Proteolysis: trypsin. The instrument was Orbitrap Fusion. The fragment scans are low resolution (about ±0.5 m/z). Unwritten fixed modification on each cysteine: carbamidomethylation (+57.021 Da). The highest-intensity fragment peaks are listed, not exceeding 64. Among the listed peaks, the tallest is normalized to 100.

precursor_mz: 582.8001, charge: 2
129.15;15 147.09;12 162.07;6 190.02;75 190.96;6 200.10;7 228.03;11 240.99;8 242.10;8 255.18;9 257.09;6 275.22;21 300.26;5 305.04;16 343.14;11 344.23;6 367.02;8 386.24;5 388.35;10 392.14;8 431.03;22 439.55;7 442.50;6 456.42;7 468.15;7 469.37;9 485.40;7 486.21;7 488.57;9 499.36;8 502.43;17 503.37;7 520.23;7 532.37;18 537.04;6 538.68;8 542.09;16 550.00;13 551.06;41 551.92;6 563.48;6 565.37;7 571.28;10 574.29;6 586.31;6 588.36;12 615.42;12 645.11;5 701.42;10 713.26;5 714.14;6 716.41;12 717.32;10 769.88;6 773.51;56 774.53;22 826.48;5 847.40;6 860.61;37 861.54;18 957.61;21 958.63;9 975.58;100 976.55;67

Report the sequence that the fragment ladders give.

The precursor at m/z 582.8001 with charge 2+ has a neutral mass of 1163.586 Da.

y ions, from the C-terminus, starting at water plus a proton (19.018):
y1 147.09: +128.07 = K/Q
y2 275.22: +128.13 = K/Q
y3 388.35: +113.13 = L/I
y4 502.43: +114.08 = N
y5 615.42: +112.99 = L/I
y6 716.41: +100.99 = T
y7 773.51: +57.10 = G
y8 860.61: +87.10 = S
y9 975.58: +114.97 = D
What is left from the last y ion to MH+: 189.01 = residues not identified by this step

The b series is read from the N-terminus and starts from a proton (1.007):
b? 190.02: +189.01 = residues not identified by this step
b? 305.04: +115.02 = D
b? 392.14: +87.10 = S

From these steps alone: <189.01>DSGTLNL(K/Q)(K/Q). L = Leu or Ile.

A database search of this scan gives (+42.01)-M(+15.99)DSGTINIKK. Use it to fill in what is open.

189.01 Da is (+42.01)-M(+15.99), whose residues add up to 189.046.
The peptide's calculated mass is 1163.586 Da.

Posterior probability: 99%
Peak identities:
129.15 y1-H2O
147.09 y1
162.07 a1
190.02 b1
275.22 y2
305.04 b2
388.35 y3
392.14 b3
431.03 b4-H2O or y8^2+
485.40 y4-NH3
488.57 y9^2+
502.43 y4
503.37 y4 13C
615.42 y5
716.41 y6
773.51 y7
774.53 y7 13C
860.61 y8
861.54 y8 13C
957.61 y9-H2O
958.63 y9-H2O 13C
975.58 y9
976.55 y9 13C